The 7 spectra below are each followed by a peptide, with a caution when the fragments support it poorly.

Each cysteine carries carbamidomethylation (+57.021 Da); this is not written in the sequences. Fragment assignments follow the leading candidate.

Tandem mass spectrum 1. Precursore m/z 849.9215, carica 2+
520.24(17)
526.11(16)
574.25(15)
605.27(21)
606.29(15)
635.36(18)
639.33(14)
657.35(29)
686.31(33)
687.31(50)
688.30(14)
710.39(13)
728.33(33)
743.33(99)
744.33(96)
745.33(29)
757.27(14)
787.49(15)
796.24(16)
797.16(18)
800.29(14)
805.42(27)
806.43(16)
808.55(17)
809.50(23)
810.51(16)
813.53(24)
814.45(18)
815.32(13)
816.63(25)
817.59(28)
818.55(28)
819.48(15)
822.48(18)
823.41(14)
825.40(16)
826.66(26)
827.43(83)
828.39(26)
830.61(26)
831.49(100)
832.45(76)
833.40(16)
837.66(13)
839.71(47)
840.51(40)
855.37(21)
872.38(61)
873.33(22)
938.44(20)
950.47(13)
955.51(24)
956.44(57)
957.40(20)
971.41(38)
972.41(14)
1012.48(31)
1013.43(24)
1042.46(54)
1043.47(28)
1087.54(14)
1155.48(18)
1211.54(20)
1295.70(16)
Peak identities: {"y6": 687.31, "y7 +G": 744.33, "y8 +Q": 872.38, "y9 +V": 971.41, "y10 +A": 1042.46, "y11 +I": 1155.48, "b6": 657.35, "b7 +A": 728.33, "b8 +V": 827.43, "b9 +Q": 955.51, "b10 +G": 1012.48, "b13 +PN(+0.98)A": 1295.70, "y8-NH3": 855.37, "b6-H2O": 639.33, "b7-H2O": 710.39, "b8-H2O": 809.50, "b9-NH3": 938.44, "y6 isotope": 688.30, "y7 isotope": 745.33, "b8 isotope": 828.39, "y8 isotope": 873.33, "y9 isotope": 972.41, "b10 isotope": 1013.43, "y10 isotope": 1043.47}
Putative IDs:
#1 DDLSLIAVQGPN(+0.98)AQEK (0.55)
#2 DDLSLIAVQGPNAQ(+0.98)EK (0.15)
#3 DDLSLIAVQ(+0.98)GPNAQEK (0.15)
Localization is not certain.
Neutral mass: 1697.828 Da

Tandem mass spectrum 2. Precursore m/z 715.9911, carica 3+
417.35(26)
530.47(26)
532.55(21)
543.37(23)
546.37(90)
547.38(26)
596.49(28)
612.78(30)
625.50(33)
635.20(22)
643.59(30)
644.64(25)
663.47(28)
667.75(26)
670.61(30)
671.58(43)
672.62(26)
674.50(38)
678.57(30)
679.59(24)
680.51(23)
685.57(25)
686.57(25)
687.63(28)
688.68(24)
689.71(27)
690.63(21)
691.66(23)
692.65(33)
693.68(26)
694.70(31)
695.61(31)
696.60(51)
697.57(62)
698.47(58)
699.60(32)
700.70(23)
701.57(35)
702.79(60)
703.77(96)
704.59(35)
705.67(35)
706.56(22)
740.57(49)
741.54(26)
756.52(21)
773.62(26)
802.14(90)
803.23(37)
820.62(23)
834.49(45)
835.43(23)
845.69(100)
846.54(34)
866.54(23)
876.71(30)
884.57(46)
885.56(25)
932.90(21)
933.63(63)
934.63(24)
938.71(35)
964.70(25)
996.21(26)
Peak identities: {"y5": 625.50, "y13 2+": 773.62, "y14 2+ +G": 802.14, "y15 2+ +S": 845.69, "y16 2+ +W": 938.71, "y17 2+ +D": 996.21, "b5": 543.37}
Putative IDs:
#1 GPDWSGIYACDNAILAHER isolated at M+1 (0.25)
#2 GPDWSGIYACDN(+0.98)AILAHER (0.15)
Either deamidation, or the instrument picked a heavier isotope.
Neutral mass: 2144.951 Da (M+1 peak)

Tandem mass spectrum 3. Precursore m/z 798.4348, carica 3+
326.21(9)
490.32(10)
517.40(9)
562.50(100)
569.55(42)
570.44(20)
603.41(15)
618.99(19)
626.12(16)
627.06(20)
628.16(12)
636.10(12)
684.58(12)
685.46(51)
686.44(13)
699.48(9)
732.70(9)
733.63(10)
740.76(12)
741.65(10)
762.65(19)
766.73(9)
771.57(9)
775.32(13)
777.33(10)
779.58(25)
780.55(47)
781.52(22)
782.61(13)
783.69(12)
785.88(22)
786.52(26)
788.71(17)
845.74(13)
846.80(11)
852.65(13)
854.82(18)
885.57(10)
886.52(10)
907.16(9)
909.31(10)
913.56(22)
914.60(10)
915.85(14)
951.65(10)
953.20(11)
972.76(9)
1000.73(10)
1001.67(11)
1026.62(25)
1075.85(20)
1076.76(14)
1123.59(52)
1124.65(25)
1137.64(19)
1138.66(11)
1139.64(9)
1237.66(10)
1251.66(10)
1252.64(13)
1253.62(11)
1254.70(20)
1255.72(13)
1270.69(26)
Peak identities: no assignments
Putative IDs: unidentified
Neutral mass: 2392.283 Da

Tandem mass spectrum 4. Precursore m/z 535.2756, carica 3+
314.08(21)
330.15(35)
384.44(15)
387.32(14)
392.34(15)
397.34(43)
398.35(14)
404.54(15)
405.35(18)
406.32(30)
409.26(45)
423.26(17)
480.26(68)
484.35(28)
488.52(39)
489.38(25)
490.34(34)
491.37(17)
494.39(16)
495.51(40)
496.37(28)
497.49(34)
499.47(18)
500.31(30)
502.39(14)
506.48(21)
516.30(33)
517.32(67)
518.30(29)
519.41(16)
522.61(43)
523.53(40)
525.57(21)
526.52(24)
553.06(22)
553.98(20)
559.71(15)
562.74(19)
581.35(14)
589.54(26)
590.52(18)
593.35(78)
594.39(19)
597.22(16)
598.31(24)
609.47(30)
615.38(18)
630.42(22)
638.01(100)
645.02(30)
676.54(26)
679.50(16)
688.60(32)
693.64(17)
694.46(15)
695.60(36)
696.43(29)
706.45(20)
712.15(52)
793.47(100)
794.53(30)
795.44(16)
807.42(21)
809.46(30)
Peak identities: {"y3 +FDK": 409.26, "y4 +A": 480.26, "y5 +I": 593.35, "y6 +L": 706.45, "y7 +S": 793.47, "y9 2+ +PV": 495.51, "y10 2+ +D": 553.06, "y11 2+ +I": 609.47, "y12 2+ +G": 638.01, "y13 2+ +T": 688.60, "b3 +(+42.01)-DAT": 330.15, "b5 +GI": 500.31, "b8 2+ +DPV": 406.32, "b10 2+ +SL": 506.48, "b12 2+ +IA": 598.31, "y7 2+ or b8-H2O 2+": 397.34, "y5 isotope": 594.39, "y7 isotope": 794.53}
Putative IDs:
#1 (+42.01)-DATGIDPVSLIAFDK (0.80)
Neutral mass: 1602.805 Da

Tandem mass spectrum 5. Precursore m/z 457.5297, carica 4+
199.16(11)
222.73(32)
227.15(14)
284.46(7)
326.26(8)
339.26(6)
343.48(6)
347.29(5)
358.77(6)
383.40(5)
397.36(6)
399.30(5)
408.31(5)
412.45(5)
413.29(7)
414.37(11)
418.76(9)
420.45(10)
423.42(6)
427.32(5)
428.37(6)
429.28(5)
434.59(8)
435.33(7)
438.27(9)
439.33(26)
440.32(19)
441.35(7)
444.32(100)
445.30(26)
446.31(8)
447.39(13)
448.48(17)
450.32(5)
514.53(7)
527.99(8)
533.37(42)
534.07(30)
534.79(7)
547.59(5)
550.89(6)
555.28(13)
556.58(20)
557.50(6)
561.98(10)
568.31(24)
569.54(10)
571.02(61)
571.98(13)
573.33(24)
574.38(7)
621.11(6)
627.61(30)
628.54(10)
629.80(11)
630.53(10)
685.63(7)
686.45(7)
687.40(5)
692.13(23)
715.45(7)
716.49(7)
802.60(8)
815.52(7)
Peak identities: {"y3 +LSK": 347.29, "y4 +P": 444.32, "y4 2+": 222.73, "y5 +E": 573.33, "y6 +I": 686.45, "y10 2+": 556.58, "y11 2+ +F": 629.80, "y11 3+": 420.45, "y14 3+ +VLE": 534.07, "b2 +LL": 227.15, "b3 +V": 326.26, "b4 +L": 439.33, "b5 +E": 568.31, "b6 +F": 715.45, "b7 +S": 802.60, "b10 2+ +KPI": 571.02, "b11 2+ +I": 627.61, "b12 2+ +E": 692.13, "y5-H2O": 555.28, "b10-H2O 2+": 561.98, "a2": 199.16, "y4 isotope": 445.30, "y5 isotope": 574.38}
Putative IDs:
#1 LLVLEFSKPIIEPLSK isolated at M+1 (0.99)
Explained intensity: 59%
Bond coverage: 10 of 15
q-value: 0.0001
Neutral mass: 1826.090 Da (M+1 peak)
Order taken from the database: K8-I10, L14-K16

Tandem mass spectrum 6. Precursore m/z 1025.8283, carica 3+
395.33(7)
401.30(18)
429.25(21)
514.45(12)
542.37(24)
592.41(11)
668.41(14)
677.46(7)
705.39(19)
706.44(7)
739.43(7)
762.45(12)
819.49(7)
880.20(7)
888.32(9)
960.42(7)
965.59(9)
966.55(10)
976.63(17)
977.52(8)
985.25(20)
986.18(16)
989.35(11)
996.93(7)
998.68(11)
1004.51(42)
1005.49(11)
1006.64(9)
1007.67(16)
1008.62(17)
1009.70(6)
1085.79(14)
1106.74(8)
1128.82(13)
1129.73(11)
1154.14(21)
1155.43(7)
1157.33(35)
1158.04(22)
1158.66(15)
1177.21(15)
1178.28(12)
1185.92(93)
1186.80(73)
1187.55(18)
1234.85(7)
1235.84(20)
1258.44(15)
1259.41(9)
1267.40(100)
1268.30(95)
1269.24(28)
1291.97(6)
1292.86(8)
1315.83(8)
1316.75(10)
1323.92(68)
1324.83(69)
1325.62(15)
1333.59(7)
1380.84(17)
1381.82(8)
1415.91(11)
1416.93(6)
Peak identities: {"y5": 592.41, "y6 +M(+15.99)": 739.43, "y8 +QV": 966.55, "y11 +DHD": 1333.59, "y19 2+": 1085.79, "y21 2+ +GS": 1157.33, "y22 2+ +G": 1185.92, "y23 2+ +Y": 1267.40, "y24 2+ +I": 1323.92, "y25 2+ +I": 1380.84, "b4": 429.25, "b5 +I": 542.37, "b6 +Y": 705.39, "b7 +G": 762.45, "b8 +G": 819.49, "b11 +SEA": 1106.74, "b13 +PI": 1316.75, "y22-H2O 2+": 1177.21, "a6": 677.46, "b6 isotope": 706.44}
Putative IDs:
#1 FPAIIYGGSEAPIAIELDHDQVM(+15.99)N(+0.98)MQAK (0.40)
#2 FPAIIYGGSEAPIAIELDHDQVMN(+0.98)M(+15.99)QAK (0.35)
#3 FPAIIYGGSEAPIAIELDHDQVMNM(+15.99)Q(+0.98)AK (0.15)
#4 FPAIIYGGSEAPIAIELDHDQ(+0.98)VMNM(+15.99)QAK (0.05)
Localization is not certain.
Neutral mass: 3074.463 Da

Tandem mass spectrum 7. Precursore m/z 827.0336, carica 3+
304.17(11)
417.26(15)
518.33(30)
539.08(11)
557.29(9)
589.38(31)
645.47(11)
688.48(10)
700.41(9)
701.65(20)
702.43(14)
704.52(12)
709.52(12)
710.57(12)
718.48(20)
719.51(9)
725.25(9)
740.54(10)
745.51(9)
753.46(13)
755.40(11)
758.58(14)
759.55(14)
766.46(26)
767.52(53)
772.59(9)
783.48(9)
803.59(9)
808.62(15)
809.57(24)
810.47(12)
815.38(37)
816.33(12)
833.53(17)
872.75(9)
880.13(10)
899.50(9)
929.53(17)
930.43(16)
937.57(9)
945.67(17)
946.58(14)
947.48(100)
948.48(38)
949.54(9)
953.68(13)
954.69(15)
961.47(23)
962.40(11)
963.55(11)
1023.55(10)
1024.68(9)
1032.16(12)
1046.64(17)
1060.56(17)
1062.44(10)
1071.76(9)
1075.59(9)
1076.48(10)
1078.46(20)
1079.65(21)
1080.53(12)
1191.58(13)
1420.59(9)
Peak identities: {"y2 +ER": 304.17, "y3 +I": 417.26, "y12 2+": 701.65, "y14 2+ +DV": 808.62, "b5": 557.29, "b6 +M(+15.99)": 704.52, "b9 +CDV": 1078.46, "b10 +L": 1191.58, "b12 +DN": 1420.59, "b13 2+ +I": 767.52, "b18 2+": 1032.16, "y8-NH3": 929.53, "b8-H2O": 961.47, "b13-H2O 2+": 758.58, "b19-H2O 2+": 1079.65, "b8-H2O isotope": 962.40}
Putative IDs:
#1 ELAGWM(+15.99)CDVLDNIN(+0.98)DEAVIER (0.60)
#2 ELAGW(+15.99)MCDVLDNIN(+0.98)DEAVIER (0.05)
Localization is not certain.
Neutral mass: 2478.079 Da

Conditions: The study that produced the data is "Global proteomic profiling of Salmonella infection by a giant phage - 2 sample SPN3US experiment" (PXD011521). enzyme=trypsin. The experiment used LTQ Orbitrap Velos as its mass spectrometer. Fragment m/z values are accurate only to about 0.5.